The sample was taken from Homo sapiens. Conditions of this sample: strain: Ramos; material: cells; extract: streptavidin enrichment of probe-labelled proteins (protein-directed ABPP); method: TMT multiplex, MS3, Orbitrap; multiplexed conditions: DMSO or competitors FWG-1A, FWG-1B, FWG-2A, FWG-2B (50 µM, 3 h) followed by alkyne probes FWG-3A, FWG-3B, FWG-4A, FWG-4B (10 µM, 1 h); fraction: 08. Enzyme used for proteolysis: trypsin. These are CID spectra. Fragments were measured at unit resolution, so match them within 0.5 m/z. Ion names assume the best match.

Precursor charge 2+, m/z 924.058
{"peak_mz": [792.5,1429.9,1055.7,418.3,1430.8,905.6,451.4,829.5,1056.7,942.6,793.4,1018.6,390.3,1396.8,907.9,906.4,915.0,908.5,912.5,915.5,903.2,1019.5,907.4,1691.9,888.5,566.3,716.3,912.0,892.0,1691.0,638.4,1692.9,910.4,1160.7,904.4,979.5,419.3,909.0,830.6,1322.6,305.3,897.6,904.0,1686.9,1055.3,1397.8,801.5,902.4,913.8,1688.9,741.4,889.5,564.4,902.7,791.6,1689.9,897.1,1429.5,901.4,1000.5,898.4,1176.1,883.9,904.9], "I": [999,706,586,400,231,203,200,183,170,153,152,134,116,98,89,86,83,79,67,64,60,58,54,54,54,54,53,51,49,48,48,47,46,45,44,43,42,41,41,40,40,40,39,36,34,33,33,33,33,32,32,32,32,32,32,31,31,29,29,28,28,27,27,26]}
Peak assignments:
451.4: y1 +K(+304.21)
792.5: y4 +PED
905.6: y5 +L
1018.6: y6 +L
1429.9: y10
418.3: b1 +(+304.21)-I
716.3: b4 +PSN
829.5: b5 +I
942.6: b6 +L
1055.7: b7 +L
1396.8: b10 +PED
888.5: y5-NH3
1000.5: y6-H2O
390.3: a1
915.0: parent-H2O++
419.3: b1 isotope
793.4: y4 isotope
830.6: b5 isotope
889.5: y5-NH3 isotope
906.4: y5 isotope
1019.5: y6 isotope
1056.7: b7 isotope
1397.8: b10 isotope
1430.8: y10 isotope
Candidate: (+304.21)-IPSNILLPEDK(+304.21) [0.99]
Elemental formula: C72[13C]14H145N15[15N]4O24
Intensity explained: 74%
Backbone bonds with an ion: 6 of 10
Taxon: Homo sapiens
Measured neutral mass: 1846.101 Da
Order not fixed by the main ion series: P2-N4, P8-D10